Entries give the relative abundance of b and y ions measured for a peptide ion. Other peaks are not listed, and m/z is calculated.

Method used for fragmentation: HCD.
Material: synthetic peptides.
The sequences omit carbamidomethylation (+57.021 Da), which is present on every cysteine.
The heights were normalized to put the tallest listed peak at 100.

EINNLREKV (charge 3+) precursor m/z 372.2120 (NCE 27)
118.086 12 (y1)
243.134 1 (b2)
246.181 3 (y2)
266.166 4 (y4²⁺)
322.708 19 (y5²⁺)
375.224 2 (y3)
379.730 37 (y6²⁺)
436.751 100 (y7²⁺)
493.293 5 (y8²⁺)
499.275 7 (b8²⁺)
531.325 8 (y4)
644.409 11 (y5)
758.452 6 (y6)
872.495 1 (y7)

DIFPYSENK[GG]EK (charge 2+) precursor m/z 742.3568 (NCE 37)
147.113 6 (y1)
229.118 62 (b2)
276.155 5 (y2)
376.187 3 (b3)
506.241 3 (y7²⁺)
518.293 31 (y3)
554.767 28 (y8²⁺)
628.301 4 (y9²⁺)
632.336 37 (y4)
761.379 22 (y5)
848.411 100 (y6)
1011.474 78 (y7)
1108.527 91 (y8)
1255.595 6 (y9)

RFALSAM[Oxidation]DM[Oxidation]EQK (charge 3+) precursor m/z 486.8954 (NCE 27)
147.113 23 (y1)
275.171 14 (y2)
288.169 6 (b5²⁺)
304.177 5 (b2)
323.687 3 (b6²⁺)
333.642 4 (y5²⁺)
375.214 54 (b3)
397.205 5 (b7²⁺)
404.214 8 (y3)
407.159 25 (y6²⁺)
442.678 17 (y7²⁺)
454.718 5 (b8²⁺)
486.194 2 (y8²⁺)
488.298 79 (b4)
528.236 2 (b9²⁺)
551.249 19 (y4)
575.330 76 (b5)
592.757 1 (b10²⁺)
646.367 100 (b6)
666.276 80 (y5)
793.403 9 (b7)
813.312 52 (y6)
884.349 16 (y7)
908.429 9 (b8)
971.381 9 (y8)
1055.465 1 (b9)
1184.507 1 (b10)

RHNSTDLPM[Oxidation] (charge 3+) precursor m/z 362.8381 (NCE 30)
147.587 10 (b2²⁺)
166.053 29 (y1)
204.609 16 (b3²⁺)
248.125 16 (b4²⁺)
263.106 32 (y2)
294.167 21 (b2)
298.649 5 (b5²⁺)
356.162 92 (b6²⁺)
408.210 11 (b3)
412.704 5 (b7²⁺)
495.242 4 (b4)
596.290 3 (b5)
711.317 100 (b6)
824.401 4 (b7)

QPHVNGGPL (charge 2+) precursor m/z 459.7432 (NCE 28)
132.102 2 (y1)
229.155 100 (y2)
286.176 6 (y3)
317.159 1 (b6²⁺)
343.198 2 (y4)
345.670 11 (b7²⁺)
363.178 2 (b3)
394.196 5 (b8²⁺)
457.241 1 (y5)
462.246 2 (b4)
576.289 2 (b5)
633.310 3 (b6)
690.332 82 (b7)
693.368 2 (y7)
787.385 1 (b8)

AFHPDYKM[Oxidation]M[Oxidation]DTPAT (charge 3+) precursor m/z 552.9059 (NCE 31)
120.066 81 (y1)
191.103 1 (y2)
219.113 3 (b2)
288.155 8 (y3)
356.172 100 (b3)
504.230 8 (y5)
568.251 14 (b5)
577.244 7 (b9²⁺)
602.747 4 (y10²⁺)
634.757 9 (b10²⁺)
651.265 2 (y6)
685.281 25 (b11²⁺)
731.315 8 (b6)
769.326 9 (b13²⁺)
859.410 5 (b7)

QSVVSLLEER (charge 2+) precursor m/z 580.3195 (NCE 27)
175.119 5 (y1)
216.098 16 (b2)
304.162 14 (y2)
315.166 16 (b3)
414.235 6 (b4)
423.240 4 (y7²⁺)
433.204 17 (y3)
546.288 34 (y4)
659.372 26 (y5)
746.404 100 (y6)
845.473 49 (y7)
944.541 26 (y8)
1031.573 9 (y9)

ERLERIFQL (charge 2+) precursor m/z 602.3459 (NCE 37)
132.102 18 (y1)
260.160 11 (y2)
286.151 27 (b2)
342.693 48 (b5²⁺)
399.235 21 (b3)
407.229 4 (y3)
472.769 37 (b7²⁺)
528.278 40 (b4)
536.799 76 (b8²⁺)
537.825 100 (y8²⁺)
676.414 27 (y5)
684.379 3 (b5)
805.457 51 (y6)
918.541 71 (y7)
944.531 9 (b7)

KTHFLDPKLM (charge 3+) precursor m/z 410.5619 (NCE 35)
150.058 62 (y1)
184.108 5 (b3²⁺)
230.150 3 (b2)
244.649 17 (y4²⁺)
257.642 6 (b4²⁺)
263.142 25 (y2)
302.162 3 (y5²⁺)
314.184 6 (b5²⁺)
367.209 44 (b3)
371.698 20 (b6²⁺)
391.237 27 (y3)
420.224 3 (b7²⁺)
484.272 3 (b8²⁺)
488.290 100 (y4)
500.768 2 (y8²⁺)
514.277 17 (b4)
551.292 3 (y9²⁺)
603.317 8 (y5)
627.361 5 (b5)
716.401 3 (y6)
742.388 11 (b6)
839.441 2 (b7)
863.470 3 (y7)

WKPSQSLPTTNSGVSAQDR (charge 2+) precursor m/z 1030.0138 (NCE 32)
175.119 8 (y1)
290.146 1 (y2)
315.182 9 (b2)
418.204 2 (y3)
489.242 2 (y4)
513.274 11 (b9²⁺)
576.274 7 (y5)
616.797 3 (y12²⁺)
673.339 2 (y13²⁺)
714.357 2 (b6)
732.363 5 (y7)
819.396 6 (y8)
827.441 6 (b7)
872.927 20 (y17²⁺)
933.438 6 (y9)
936.974 7 (y18²⁺)
1034.486 5 (y10)
1135.534 4 (y11)
1232.587 100 (y12)
1345.671 8 (y13)
1432.703 11 (y14)
1560.761 3 (y15)
1570.786 1 (b15)
1744.846 25 (y17)

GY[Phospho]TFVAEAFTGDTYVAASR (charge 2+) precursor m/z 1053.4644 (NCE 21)
262.151 15 (y2)
333.188 13 (y3)
404.225 38 (y4)
503.294 10 (y5)
549.174 39 (b4)
648.243 64 (b5)
666.357 11 (y6)
719.280 21 (b6)
848.323 40 (b7)
919.360 63 (b8)
939.453 64 (y9)
1040.501 80 (y10)
1066.428 45 (b9)
1187.569 95 (y11)
1258.606 82 (y12)
1387.649 50 (y13)
1458.686 100 (y14)

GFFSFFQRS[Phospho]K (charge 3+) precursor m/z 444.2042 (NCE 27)
147.113 9 (y1)
205.097 68 (b2)
352.166 6 (b3)
446.707 15 (y6²⁺)
470.212 4 (y3)
490.223 44 (y7²⁺)
563.758 100 (y8²⁺)
598.271 8 (y4)
745.339 18 (y5)
892.408 16 (y6)
979.440 9 (y7)